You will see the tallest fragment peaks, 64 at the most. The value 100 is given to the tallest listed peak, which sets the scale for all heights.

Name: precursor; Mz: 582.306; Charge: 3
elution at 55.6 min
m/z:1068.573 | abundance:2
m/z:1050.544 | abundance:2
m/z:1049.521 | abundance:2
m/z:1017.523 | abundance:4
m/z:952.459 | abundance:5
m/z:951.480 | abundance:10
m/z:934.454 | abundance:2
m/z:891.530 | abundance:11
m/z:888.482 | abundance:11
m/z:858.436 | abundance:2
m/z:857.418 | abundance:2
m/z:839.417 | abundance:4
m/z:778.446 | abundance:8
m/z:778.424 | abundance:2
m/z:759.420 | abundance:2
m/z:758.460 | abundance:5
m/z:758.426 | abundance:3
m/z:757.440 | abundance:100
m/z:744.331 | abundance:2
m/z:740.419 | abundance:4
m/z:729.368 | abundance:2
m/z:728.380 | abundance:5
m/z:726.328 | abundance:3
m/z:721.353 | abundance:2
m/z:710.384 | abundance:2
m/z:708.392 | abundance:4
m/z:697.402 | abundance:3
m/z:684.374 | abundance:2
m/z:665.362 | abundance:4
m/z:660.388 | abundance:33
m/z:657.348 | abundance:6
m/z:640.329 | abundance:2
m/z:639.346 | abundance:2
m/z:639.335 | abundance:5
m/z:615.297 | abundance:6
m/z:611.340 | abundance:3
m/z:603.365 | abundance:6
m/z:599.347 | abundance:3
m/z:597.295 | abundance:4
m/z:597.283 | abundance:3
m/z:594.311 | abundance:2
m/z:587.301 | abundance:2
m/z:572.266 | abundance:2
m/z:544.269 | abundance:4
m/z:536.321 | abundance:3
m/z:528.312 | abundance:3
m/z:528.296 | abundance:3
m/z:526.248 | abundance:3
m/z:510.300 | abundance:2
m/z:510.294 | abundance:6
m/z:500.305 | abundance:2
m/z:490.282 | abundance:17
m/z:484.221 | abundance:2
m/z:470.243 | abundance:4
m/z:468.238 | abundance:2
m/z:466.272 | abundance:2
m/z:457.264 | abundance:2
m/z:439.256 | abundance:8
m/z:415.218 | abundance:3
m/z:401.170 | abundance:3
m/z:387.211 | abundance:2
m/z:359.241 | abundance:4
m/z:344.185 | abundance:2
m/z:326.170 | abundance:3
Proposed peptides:
  EITLAEAEMPGLMAIR, probability 99%
Molecular formula: C75H129N19O24S2; Calculated monoisotopic mass: 1743.8899 Da; Share of listed intensity explained: 63%; Backbone bonds with an ion: 10 of 15; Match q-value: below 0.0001; Organism: Chryseobacterium nematophagum; Stretches of unproven order: E1-T3, A5-E6, A14-R16
Peak assignments: 326.17 [b3-18], 344.19 [b3], 359.24 [y3], 401.17 [internal AEAE], 415.22 [internal TLAE], 439.26 [b4-18], 457.26 [b4], 470.24 [internal PGLMA], 490.28 [y4], 510.29 [b5-18], 603.37 [y5], 639.34 [b6-18], 657.35 [b6], 660.39 [y6], 728.38 [b7], 740.42 [y7-17], 757.44 [y7], 839.42 [b8-18], 857.42 [b8], 888.48 [y8], 1017.52 [y9]
Probably co-isolated: C(cam)ILLEVVYR/2 at m/z 582.82, with 536.32 [y4], 665.36 [y5], 778.45 [y6], 891.53 [y7]

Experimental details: Sample origin: Chryseobacterium nematophagum. Recorded for this sample: material: culture supernatant (secreted proteins); time: overnight culture; extract: TCA precipitation. The proteins were cleaved with trypsin. The measurements were made on timsTOF HT.